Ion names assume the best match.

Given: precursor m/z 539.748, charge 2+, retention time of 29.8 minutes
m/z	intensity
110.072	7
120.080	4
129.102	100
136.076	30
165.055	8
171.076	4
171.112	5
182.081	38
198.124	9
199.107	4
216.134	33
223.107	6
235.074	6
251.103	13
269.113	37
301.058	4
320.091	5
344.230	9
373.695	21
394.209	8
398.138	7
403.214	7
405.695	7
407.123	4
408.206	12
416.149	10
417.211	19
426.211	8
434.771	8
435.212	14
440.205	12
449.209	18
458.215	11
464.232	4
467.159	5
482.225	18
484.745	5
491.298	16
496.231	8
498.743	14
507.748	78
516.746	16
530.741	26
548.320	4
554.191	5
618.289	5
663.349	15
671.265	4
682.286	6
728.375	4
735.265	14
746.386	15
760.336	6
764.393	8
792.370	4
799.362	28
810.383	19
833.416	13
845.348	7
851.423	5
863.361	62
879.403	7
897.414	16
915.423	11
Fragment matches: 182.081 = y1 +Y; 269.113 = y2 +S; 416.149 = y3 +M(ox); 735.265 = y6 +FGD; 863.361 = y7 +K; 496.231 = y8²⁺ +K; 216.134 = b2 +SK; 344.230 = b3 +K; 491.298 = b4 +F; 548.320 = b5 +G; 663.349 = b6 +D; 810.383 = b7 +M(ox); 405.695 = b7²⁺; 897.414 = b8 +S; 449.209 = b8²⁺; 251.103 = y2-H2O; 398.138 = y3-H2O; 671.265 = y6-CH4SO; 799.362 = y7-CH4SO; 845.348 = y7-H2O; 464.232 = y8-CH4SO²⁺; 198.124 = b2-H2O; 199.107 = b2-NH3; 746.386 = b7-CH4SO; 792.370 = b7-H2O; 833.416 = b8-CH4SO; 879.403 = b8-H2O; 440.205 = b8-H2O²⁺; 507.748 = parent-CH4SO²⁺; 530.741 = parent-H2O²⁺; 235.074 = M(ox)S internal; 320.091 = GDM(ox) internal; 407.123 = GDM(ox)S internal; 467.159 = FGDM(ox) internal; 120.080 = immonium F; 136.076 = immonium Y
Plausible peptides:
#1 SKKFGDM(ox)SY (99%)
Molecular formula: C47H71N11O16S
Theoretical neutral mass: 1077.4801 Da
Intensity explained: 63%
Protein match: Tumor protein D53 (TPD52L1, Q16890)
Organism: Homo sapiens
Neutral mass: 1077.481 Da
Order taken from the database: none

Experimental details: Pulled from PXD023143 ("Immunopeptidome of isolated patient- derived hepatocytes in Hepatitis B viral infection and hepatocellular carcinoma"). Species sampled: Homo sapiens. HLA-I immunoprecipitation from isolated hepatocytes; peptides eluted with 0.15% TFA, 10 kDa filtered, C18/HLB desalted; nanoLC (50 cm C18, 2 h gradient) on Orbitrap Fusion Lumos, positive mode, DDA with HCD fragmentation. Sample conditions: extract: HLA-I bound peptides (immunoprecipitation). Note that the peptides were measured with no protease digestion. These are HCD spectra acquired on Orbitrap Fusion Lumos.